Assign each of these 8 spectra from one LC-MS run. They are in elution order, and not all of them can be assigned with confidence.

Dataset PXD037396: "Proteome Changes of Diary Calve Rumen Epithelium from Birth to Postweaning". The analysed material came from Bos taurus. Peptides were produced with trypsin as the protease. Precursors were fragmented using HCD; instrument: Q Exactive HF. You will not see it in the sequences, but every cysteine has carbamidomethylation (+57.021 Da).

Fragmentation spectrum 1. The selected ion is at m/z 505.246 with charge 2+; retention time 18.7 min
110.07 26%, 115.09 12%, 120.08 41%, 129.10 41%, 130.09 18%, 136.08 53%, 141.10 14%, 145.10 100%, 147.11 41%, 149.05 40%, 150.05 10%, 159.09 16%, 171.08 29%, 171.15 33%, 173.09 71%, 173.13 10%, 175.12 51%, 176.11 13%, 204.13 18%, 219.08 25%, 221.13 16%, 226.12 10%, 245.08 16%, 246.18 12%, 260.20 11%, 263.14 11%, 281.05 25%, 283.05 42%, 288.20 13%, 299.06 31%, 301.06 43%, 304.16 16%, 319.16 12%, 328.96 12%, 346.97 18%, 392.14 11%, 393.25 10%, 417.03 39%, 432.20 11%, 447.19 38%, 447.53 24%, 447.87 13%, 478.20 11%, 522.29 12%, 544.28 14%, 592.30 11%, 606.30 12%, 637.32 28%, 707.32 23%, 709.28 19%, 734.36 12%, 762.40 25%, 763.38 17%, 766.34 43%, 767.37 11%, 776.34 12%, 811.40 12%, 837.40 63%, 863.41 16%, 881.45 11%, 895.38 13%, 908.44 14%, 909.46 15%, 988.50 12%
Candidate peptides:
1. TAAEN[Deamidated]EFVK, confident
Neutral mass: 1008.477 Da
Identified fragments:
147.11,y1
246.18,y2
393.25,y3
522.29,y4
637.32,y5
319.16,y5^2
837.40,y7
908.44,y8
173.09,b2
129.10,y1-H2O
130.09,y1-NH3
226.12,b3-H2O
145.10,a2
392.14,int(N[Deamidated]EF)
120.08,Imm-F

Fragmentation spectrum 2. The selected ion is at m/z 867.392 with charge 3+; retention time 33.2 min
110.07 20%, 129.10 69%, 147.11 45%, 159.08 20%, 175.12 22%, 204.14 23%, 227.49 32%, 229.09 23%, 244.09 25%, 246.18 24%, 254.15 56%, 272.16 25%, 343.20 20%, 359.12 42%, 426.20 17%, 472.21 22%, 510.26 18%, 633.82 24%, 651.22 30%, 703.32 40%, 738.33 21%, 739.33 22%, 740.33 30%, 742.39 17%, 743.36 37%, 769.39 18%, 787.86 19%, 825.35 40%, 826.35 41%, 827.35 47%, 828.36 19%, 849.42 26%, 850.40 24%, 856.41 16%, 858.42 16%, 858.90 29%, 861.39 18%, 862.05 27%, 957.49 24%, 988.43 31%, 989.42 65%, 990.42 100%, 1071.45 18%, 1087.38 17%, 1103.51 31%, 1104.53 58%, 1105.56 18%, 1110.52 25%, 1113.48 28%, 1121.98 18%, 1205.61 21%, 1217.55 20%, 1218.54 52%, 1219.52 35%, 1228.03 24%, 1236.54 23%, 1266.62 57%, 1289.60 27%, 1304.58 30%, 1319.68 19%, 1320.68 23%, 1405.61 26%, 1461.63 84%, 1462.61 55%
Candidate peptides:
1. KTQTVCNFTDGALVQHQEWDGK + a potassium ion in place of a proton (+37.956 Da) (site open), possible
Neutral mass: 2599.154 Da
Identified fragments:
147.11,y1
204.14,y2
1405.61,y12
703.32,y12^2
1071.45,y18^2
1121.98,y19^2
1236.54,y21^2
129.10,y1-H2O
1113.48,y19-NH3^2
1228.03,y21-NH3^2
1218.54,b21-H2O^2
861.39,precursor-H2O^3
110.07,Imm-H

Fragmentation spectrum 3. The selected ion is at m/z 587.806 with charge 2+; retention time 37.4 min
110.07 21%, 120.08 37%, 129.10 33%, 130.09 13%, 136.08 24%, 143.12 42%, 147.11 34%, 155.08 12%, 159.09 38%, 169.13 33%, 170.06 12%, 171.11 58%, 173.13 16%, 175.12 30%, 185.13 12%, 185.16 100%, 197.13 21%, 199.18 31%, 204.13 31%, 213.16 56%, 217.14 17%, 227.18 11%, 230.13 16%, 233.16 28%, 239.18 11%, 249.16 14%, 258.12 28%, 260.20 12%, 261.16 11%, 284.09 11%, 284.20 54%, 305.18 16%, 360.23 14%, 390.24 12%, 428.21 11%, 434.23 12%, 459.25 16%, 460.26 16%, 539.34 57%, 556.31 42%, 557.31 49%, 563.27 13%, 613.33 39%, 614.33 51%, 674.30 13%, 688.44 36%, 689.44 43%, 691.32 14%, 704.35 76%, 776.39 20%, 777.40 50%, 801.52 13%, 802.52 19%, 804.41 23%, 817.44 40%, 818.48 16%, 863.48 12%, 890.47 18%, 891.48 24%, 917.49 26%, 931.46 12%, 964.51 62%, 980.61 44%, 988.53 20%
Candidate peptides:
1. WALLQEQ[Deamidated]GTK, confident
Organism: Bos taurus | Neutral mass: 1173.597 Da
Identified fragments:
147.11,y1
305.18,y3
434.23,y4
563.27,y5
691.32,y6
804.41,y7
917.49,y8
459.25,y8^2
988.53,y9
258.12,b2
129.10,y1-H2O
130.09,y1-NH3
674.30,y6-NH3
230.13,a2
159.09,Imm-W

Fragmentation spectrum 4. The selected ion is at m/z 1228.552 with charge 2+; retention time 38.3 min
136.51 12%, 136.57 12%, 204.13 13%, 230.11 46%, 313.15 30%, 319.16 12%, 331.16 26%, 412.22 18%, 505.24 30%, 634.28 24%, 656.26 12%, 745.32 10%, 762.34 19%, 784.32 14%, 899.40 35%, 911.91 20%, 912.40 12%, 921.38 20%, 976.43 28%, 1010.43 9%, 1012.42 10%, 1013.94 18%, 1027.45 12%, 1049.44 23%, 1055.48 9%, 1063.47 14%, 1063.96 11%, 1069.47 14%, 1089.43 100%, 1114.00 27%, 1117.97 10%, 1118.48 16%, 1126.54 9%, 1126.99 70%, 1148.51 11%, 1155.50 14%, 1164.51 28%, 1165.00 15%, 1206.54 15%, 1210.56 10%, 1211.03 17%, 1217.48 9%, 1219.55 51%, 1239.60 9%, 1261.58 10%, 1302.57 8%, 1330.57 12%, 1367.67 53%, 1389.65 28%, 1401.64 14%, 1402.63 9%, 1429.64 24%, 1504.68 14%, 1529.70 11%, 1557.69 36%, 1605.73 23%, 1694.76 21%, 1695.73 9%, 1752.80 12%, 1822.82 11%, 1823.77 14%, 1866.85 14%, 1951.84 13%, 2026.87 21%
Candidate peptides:
1. TQTVCNFTDGALVQHQEWDGK with a sodium ion in place of a proton (+21.982 Da) (unlocalised), probable
Organism: Bos taurus | Neutral mass: 2455.089 Da
Identified fragments:
204.13,y2
319.16,y3
505.24,y4
634.28,y5
762.34,y6
899.40,y7
1027.45,y8
1239.60,y10
1367.67,y12
1504.68,y13
1605.73,y14
1752.80,y15
1866.85,y16
2026.87,y17
1013.94,y17^2
1063.47,y18^2
1114.00,y19^2
230.11,b2
331.16,b3
1089.43,b9
1217.48,b11
1330.57,b12
1429.64,b13
1557.69,b14
1694.76,b15
1822.82,b16
911.91,b16^2
1951.84,b17
976.43,b17^2
1069.47,b18^2
1126.99,b19^2
1155.50,b20^2
745.32,y6-NH3
1010.43,y8-NH3
313.15,b3-H2O
412.22,b4-H2O
1117.97,b19-H2O^2
1118.48,b19-NH3^2
1302.57,a12
1401.64,a13
1529.70,a14
1219.55,precursor-H2O^2

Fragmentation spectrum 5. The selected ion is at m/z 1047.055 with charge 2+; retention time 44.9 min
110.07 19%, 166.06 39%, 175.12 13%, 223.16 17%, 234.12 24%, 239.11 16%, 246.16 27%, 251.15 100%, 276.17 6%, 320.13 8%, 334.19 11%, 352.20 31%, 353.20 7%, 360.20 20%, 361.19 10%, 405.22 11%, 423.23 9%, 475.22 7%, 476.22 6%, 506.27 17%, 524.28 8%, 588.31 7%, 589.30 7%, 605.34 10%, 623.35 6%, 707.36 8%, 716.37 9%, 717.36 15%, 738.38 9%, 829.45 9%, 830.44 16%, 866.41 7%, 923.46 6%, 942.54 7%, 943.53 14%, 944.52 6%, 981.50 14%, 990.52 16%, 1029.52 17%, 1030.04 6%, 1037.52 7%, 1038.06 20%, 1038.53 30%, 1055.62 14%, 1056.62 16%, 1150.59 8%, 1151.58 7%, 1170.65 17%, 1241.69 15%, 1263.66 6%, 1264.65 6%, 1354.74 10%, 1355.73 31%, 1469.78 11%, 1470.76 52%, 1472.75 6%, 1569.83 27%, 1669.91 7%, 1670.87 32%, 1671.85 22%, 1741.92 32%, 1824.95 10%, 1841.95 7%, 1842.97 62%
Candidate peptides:
1. IHTATVDNAN[Deamidated]LLLQIDNAR, likely
2. IHTATVDNANLLLQ[Deamidated]IDNAR, unlikely
3. IHTATVDNANLLLQIDN[Deamidated]AR, unlikely
Neutral mass: 2092.095 Da
Identified fragments (first sequence):
175.12,y1
246.16,y2
360.20,y3
475.22,y4
588.31,y5
716.37,y6
829.45,y7
942.54,y8
1055.62,y9
1170.65,y10
1241.69,y11
1355.73,y12
1470.76,y13
1569.83,y14
1670.87,y15
1741.92,y16
1842.97,y17
990.52,y18^2
251.15,b2
352.20,b3
423.23,b4
524.28,b5
623.35,b6
738.38,b7
923.46,b9
1151.58,b11
1264.65,b12
1824.95,y17-H2O
981.50,y18-H2O^2
334.19,b3-H2O
405.22,b4-H2O
506.27,b5-H2O
605.34,b6-H2O
223.16,a2
1038.53,precursor-NH3^2
239.11,int(HT)
110.07,Imm-H
1056.62,y9 13C

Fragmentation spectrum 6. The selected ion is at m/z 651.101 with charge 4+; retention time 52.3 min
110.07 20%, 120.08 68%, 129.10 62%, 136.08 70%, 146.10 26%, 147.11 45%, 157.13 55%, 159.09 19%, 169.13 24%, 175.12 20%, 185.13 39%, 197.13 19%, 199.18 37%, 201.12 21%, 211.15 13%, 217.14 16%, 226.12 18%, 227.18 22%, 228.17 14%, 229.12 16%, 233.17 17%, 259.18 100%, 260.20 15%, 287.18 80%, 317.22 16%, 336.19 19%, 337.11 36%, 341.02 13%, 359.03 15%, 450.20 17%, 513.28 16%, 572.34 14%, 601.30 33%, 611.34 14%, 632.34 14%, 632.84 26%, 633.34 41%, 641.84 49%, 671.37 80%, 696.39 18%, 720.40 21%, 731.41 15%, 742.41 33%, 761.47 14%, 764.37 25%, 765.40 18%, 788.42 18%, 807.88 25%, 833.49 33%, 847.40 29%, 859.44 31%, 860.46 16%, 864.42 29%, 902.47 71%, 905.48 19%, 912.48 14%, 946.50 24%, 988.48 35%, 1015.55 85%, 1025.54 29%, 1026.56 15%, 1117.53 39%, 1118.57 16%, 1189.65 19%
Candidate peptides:
1. VKLN[Deamidated]DGHFIPVLGFGTYAPQEVAK, likely
Neutral mass: 2600.375 Da
Identified fragments:
147.11,y1
317.22,y3
671.37,y6
336.19,y6^2
742.41,y7
905.48,y8
228.17,b2
765.40,b7
1025.54,b9
513.28,b9^2
611.34,b11^2
696.39,b13^2
129.10,y1-H2O
201.12,y2-NH3
211.15,b2-NH3
110.07,Imm-H
120.08,Imm-F
136.08,Imm-Y

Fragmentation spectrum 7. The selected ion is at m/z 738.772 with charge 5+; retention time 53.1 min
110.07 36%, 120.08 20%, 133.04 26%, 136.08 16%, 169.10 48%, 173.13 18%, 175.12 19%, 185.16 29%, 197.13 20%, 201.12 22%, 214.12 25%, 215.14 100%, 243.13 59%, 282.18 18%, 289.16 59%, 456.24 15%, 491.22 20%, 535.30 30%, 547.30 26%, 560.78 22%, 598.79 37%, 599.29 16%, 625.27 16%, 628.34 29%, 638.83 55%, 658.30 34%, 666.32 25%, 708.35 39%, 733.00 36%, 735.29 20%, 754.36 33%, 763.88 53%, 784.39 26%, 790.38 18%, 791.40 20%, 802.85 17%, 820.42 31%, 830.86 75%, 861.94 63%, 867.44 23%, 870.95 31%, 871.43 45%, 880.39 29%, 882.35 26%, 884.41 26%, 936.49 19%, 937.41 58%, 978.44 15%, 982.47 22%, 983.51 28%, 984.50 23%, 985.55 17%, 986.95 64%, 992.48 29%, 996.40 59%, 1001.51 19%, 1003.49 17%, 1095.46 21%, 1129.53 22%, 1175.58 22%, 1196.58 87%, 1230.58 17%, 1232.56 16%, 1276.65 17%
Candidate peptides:
1. LGQHVPTLHPTSEELT[Dehydrated]IAGM[Oxidation]TFTTFDLGGHEQAR, unlikely
Neutral mass: 3688.824 Da
Identified fragments:
175.12,y1
754.36,y7
867.44,y8
982.47,y9
1129.53,y10
1230.58,y11
666.32,y12^2
790.38,y14^2
535.30,b5
763.88,b14^2
820.42,b15^2
861.94,b16^2
110.07,Imm-H
120.08,Imm-F

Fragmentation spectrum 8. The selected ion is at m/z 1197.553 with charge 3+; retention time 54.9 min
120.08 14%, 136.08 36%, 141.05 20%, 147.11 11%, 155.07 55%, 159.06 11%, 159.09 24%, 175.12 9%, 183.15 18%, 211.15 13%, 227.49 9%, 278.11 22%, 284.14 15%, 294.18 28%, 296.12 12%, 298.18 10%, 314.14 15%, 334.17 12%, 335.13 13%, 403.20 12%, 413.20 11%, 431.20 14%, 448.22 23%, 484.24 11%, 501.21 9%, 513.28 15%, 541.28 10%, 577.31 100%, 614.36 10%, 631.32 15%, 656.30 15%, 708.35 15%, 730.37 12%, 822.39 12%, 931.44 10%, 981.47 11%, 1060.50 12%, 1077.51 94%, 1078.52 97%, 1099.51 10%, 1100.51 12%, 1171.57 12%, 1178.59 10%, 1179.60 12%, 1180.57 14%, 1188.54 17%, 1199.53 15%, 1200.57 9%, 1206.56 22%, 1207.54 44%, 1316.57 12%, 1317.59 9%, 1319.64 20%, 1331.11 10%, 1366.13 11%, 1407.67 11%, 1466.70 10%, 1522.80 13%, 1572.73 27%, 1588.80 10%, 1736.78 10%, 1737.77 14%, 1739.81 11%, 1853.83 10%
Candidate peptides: unidentified
Neutral mass: 3589.637 Da